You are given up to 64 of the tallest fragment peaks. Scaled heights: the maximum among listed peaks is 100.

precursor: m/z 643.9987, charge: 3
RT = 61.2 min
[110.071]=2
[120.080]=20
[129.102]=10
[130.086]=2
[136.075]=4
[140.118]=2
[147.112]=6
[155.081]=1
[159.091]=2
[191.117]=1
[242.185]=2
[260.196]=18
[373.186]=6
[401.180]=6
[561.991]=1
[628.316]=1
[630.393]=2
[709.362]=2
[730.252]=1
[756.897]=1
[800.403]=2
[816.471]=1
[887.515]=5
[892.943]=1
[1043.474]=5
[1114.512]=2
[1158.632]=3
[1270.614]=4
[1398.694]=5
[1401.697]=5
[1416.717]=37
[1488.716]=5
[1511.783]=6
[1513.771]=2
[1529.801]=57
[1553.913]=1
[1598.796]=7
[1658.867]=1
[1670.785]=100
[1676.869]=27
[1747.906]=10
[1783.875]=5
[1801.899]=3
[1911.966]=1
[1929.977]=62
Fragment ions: 147.112 = y1 +K; 260.196 = y2 +I; 630.393 = y5 +VRD; 816.471 = y6 +W; 1158.632 = y9 +RDA; 1416.717 = y11 +EE; 1529.801 = y12 +L; 1676.869 = y13 +F; 1747.906 = y14 +A; 401.180 = b4; 1043.474 = b9; 1114.512 = b10 +A; 1670.785 = b14; 1783.875 = b15 +I; 129.102 = y1-H2O; 130.086 = y1-NH3; 242.185 = y2-H2O; 1398.694 = y11-H2O; 1511.783 = y12-H2O; 756.897 = y12-NH3++; 1658.867 = y13-H2O; 155.081 = a2; 373.186 = a4; 1929.977 = parent; 120.080 = Imm-F; 159.091 = Imm-W
Best candidate: [-17.0265]-QAAFLEERDAWVRDIK [0.99]
Elemental formula: C87H132N24O26 | Matched intensity: 89% | Backbone bonds with an ion: 10 of 15 | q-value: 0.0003 | Protein match: Pleckstrin (PLEK, F1MRZ8) | Position in protein: 82-97 | Protein's organism: Bos taurus | Stretches of unproven order: Q1-A2, R8-D9, V12-D14

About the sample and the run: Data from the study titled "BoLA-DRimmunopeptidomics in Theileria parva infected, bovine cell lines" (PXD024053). Material from Bos taurus was analysed. Digestion: none; peptides measured without protease treatment.